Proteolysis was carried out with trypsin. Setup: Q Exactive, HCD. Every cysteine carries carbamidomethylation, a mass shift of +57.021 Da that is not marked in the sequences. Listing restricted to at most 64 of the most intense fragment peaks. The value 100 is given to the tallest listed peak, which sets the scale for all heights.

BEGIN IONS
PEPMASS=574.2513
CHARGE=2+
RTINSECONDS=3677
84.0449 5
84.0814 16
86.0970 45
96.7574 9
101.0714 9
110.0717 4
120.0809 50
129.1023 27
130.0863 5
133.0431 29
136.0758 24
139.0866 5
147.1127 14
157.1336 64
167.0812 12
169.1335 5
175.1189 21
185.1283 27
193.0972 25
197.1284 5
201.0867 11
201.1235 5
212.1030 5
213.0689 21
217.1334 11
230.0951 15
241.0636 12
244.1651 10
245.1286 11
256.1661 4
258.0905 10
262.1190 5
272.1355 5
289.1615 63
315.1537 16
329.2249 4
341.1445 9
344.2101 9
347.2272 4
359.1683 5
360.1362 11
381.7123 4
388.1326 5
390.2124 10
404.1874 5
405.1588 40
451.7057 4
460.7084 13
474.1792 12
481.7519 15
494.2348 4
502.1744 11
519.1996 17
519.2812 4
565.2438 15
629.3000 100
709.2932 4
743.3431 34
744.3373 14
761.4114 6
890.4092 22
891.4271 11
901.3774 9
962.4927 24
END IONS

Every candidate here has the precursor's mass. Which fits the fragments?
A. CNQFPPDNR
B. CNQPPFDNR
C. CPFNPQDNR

The answer is C.

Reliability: 99%
Peak identities: 84.04 = Imm-Q-NH3, 101.07 = Imm-Q, 120.08 = Imm-F, 133.04 = a1, 175.12 = y1, 212.10 = internal NP, 217.13 = internal PF-CO, 230.10 = a2, 245.13 = internal PF, 258.09 = b2, 262.12 = internal FN, 272.14 = y2-NH3, 289.16 = y2, 315.15 = y5++, 341.14 = internal PQD, 359.17 = internal PFN, 404.19 = y3, 405.16 = b3, 494.23 = y8++, 502.17 = b4-NH3, 519.20 = b4, 565.24 = p-H2O++, 629.30 = y5, 743.34 = y6, 890.41 = y7